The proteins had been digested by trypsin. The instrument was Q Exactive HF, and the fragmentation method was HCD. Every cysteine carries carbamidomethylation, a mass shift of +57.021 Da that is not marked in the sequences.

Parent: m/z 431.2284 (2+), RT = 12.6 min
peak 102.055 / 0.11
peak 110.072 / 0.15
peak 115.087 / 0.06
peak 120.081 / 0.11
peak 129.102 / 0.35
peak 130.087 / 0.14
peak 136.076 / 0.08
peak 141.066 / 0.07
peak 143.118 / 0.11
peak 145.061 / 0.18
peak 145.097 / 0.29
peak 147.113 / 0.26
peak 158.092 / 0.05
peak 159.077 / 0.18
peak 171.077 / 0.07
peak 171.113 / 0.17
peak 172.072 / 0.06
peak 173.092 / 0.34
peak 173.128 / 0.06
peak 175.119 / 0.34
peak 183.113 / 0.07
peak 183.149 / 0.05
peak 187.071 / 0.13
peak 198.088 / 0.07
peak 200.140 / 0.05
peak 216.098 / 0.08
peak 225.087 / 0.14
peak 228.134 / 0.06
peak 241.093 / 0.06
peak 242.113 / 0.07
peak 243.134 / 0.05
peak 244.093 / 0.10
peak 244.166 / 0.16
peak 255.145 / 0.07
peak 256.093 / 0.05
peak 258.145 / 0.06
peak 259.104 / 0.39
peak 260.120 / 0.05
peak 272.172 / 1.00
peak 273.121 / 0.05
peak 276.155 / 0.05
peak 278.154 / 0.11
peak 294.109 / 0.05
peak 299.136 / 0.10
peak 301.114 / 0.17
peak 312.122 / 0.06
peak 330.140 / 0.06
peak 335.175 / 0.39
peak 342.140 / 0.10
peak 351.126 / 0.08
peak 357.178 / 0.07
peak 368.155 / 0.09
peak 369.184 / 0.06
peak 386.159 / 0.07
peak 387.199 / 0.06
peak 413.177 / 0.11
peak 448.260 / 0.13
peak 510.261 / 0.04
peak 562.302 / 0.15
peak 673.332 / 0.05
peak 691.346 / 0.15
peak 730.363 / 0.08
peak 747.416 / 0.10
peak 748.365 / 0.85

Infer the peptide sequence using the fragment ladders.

Precursor m/z = 431.2284, charge = 2+, neutral mass = 860.442 Da.

Take water plus a proton (19.018) as the start and read the y series from the C-terminus:
y1 147.113: +128.095 = K
y2 278.154: +131.041 = M
y3 335.175: +57.021 = G
y4 448.260: +113.085 = L/I
y5 562.302: +114.042 = N
y6 691.346: +129.044 = E
y7 748.365: +57.019 = G
Whole peptide (MH+) minus the last y ion: 113.08 = L/I

Match: LGENIGMK, calculated mass 860.443 Da. The masses do not tell L from I, so that choice is not read from the ladders.

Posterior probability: 0.99
Labelled peaks:
102.06	immonium E
129.10	y1-H2O
130.09	y1-NH3
143.12	a2
147.11	y1
171.11	b2
278.15	y2
301.11	int(GEN)
335.18	y3
357.18	int(ENI)
448.26	y4
510.26	b5-NH3
562.30	y5
673.33	y6-H2O
691.35	y6
748.37	y7